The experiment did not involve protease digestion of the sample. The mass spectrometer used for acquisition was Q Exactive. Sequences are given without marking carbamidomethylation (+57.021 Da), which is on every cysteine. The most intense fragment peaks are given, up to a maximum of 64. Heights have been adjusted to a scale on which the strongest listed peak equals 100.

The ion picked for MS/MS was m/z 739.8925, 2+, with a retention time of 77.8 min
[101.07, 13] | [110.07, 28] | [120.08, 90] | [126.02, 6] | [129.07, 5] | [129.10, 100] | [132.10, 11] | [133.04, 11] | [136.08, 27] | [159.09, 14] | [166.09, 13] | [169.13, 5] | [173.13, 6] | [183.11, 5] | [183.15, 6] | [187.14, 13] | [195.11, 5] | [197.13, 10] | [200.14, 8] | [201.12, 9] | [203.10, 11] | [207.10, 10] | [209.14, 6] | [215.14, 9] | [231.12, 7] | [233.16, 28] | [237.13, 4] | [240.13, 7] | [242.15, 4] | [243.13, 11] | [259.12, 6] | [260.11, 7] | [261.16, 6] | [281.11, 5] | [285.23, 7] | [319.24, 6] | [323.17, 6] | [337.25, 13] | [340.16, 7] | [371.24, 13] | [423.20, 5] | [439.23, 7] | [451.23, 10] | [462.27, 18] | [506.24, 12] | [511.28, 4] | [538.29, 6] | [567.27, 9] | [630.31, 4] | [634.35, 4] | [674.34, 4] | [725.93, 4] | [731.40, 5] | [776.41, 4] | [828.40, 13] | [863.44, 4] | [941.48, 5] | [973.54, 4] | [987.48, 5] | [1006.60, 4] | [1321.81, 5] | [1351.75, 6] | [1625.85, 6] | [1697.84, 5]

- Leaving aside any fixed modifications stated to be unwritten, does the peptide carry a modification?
  No, none.

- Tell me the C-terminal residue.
  Phenylalanine (F).

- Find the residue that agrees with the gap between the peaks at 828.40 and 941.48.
  The spacing of 113.08 matches leucine or isoleucine (L/I), whose residue mass is 113.08.

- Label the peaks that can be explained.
  immonium F (120.08); immonium W (159.09); immonium Q (101.07); y(1) (166.09); y(8) (828.40); y(4) (506.24); b(4) (439.23); b(3) (340.16); b(5) (538.29); internal PGPA (323.17); b(7)-NH3 (731.40); y(9) (941.48); b(10) (973.54); b(6)-NH3 (634.35)

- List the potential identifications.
  * PQNVVLPGPAPWGF | high